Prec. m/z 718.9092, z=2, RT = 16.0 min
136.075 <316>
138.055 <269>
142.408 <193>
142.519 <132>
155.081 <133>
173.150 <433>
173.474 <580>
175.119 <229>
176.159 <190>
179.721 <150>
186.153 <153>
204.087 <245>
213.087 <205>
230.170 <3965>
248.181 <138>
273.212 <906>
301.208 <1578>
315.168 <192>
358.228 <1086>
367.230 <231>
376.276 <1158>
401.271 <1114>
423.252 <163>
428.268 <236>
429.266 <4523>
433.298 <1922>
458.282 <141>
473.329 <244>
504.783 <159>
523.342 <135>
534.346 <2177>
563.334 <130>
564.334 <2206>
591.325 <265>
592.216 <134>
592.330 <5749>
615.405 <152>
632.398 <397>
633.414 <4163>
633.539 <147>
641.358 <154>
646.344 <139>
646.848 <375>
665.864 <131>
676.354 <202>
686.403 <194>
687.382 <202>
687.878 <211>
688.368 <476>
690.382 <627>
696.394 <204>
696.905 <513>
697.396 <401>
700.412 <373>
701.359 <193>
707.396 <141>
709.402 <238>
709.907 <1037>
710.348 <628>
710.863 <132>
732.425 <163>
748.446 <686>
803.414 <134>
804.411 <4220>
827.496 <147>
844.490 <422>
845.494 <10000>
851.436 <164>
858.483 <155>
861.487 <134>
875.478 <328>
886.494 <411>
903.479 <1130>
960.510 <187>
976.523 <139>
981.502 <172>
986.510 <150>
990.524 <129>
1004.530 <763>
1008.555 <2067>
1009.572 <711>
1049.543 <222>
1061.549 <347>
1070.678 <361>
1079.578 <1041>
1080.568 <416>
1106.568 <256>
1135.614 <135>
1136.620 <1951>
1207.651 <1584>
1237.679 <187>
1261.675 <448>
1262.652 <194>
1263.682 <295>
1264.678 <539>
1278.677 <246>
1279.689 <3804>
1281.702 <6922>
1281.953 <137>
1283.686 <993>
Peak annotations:
376.276 y1
433.298 y2
534.346 y3
633.414 y4
748.446 y5
845.494 y6
423.252 y6^2
1008.555 y7
504.783 y7^2
1136.620 y9
301.208 b1
358.228 b2
429.266 b3
592.330 b4
804.411 b6
903.479 b7
1004.530 b8
1061.549 b9
615.405 y4-H2O
986.510 b8-H2O
273.212 a1
401.271 a3
564.334 a4
875.478 a7
709.907 parent-H2O^2
213.087 int(PD)
136.075 immonium Y
230.170 cleaved tag
Best candidate: [TMT6plex]-AGAYPDVTGK[TMT6plex] (almost certain, 99%)
Modified residues: a TMT 6/10/11-plex tag on the N-terminus and a TMT 6/10/11-plex tag on K10
Elemental formula: C59[13C]8H107N13[15N]2O19
Calculated mass: 1435.8077 Da
Precursor mass error: -2.7 ppm
Bonds covered: 9 of 9
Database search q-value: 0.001
Species: Chlamydomonas reinhardtii
Residues whose order the peaks leave open: none

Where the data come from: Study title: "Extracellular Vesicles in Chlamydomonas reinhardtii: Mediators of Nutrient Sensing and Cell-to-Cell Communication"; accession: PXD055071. The sample originates from Chlamydomonas reinhardtii. The study examines extracellular vesicles released by the green microalga Chlamydomonas reinhardtii at different growth stages and under nitrogen depletion. EV proteomes were compared across logarithmic growth, nitrogen depletion and plateau (stationary) stage cultures, each in triplicate. The sample: material: extracellular vesicles from culture medium. The protein sample was treated with trypsin for digestion. The fragmentation method was HCD, and the measurements were made on Orbitrap Fusion.